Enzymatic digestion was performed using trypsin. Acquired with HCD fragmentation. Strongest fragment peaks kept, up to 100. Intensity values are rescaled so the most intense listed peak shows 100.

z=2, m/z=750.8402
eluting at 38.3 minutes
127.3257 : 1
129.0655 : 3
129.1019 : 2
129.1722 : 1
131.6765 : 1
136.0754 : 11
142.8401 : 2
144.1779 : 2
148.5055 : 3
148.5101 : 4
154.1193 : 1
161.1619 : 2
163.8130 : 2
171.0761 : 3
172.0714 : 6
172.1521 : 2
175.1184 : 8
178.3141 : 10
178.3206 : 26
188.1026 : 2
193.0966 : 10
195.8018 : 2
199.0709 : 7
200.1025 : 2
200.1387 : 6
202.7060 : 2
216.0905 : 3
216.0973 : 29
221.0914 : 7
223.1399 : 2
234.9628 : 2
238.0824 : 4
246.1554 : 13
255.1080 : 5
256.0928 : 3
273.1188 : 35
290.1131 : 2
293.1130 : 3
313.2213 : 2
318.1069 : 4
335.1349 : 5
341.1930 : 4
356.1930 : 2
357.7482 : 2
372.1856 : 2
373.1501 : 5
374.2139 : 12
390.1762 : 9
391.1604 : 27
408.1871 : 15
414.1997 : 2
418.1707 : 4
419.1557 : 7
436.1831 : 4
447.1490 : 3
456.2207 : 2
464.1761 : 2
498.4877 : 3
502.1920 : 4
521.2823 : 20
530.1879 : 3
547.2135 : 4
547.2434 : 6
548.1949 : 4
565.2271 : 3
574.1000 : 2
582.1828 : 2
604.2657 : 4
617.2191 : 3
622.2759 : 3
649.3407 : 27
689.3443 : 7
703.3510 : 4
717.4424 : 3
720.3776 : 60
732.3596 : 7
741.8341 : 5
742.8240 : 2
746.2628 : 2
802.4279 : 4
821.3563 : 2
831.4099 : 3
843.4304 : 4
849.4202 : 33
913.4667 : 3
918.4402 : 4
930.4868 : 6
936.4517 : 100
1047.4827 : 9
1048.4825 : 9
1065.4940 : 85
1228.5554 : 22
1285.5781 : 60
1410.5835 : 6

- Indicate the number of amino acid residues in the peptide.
  A total of 13 residues.

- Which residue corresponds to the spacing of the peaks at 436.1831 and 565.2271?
  That is a gap of 129.0440, so it matches glutamate (E) (residue mass 129.0426).

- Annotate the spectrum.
  136.0754 → Y immonium
172.0714 → int NG
175.1184 → y1
188.1026 → a2
193.0966 → int GY-CO
199.0709 → b2-NH3
200.1025 → int AQ
216.0973 → b2
221.0914 → int GY
246.1554 → y2
255.1080 → b3-H2O
256.0928 → b3-NH3
273.1188 → b3
293.1130 → int YE
335.1349 → int NGY
374.2139 → y3
408.1871 → a4
418.1707 → b4-H2O
419.1557 → b4-NH3
436.1831 → b4
464.1761 → int NGYE
521.2823 → y4
547.2135 → b5-H2O
548.1949 → b5-NH3
565.2271 → b5
649.3407 → y5
703.3510 → y6-NH3
720.3776 → y6
741.8341 → p-H2O++
831.4099 → y7-H2O
849.4202 → y7
918.4402 → y8-H2O
936.4517 → y8
1047.4827 → y9-H2O
1048.4825 → y9-H2O 13C
1065.4940 → y9
1228.5554 → y10
1285.5781 → y11

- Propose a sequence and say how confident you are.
  TNGYESEAQFQAR, probability 0.99

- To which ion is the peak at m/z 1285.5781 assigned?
  The peak at m/z 1285.5781 is y11: the last 11 residues (GYESEAQFQAR), charge 1+.

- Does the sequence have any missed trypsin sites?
  There are none.

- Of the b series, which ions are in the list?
  b2, b3, b4 and b5.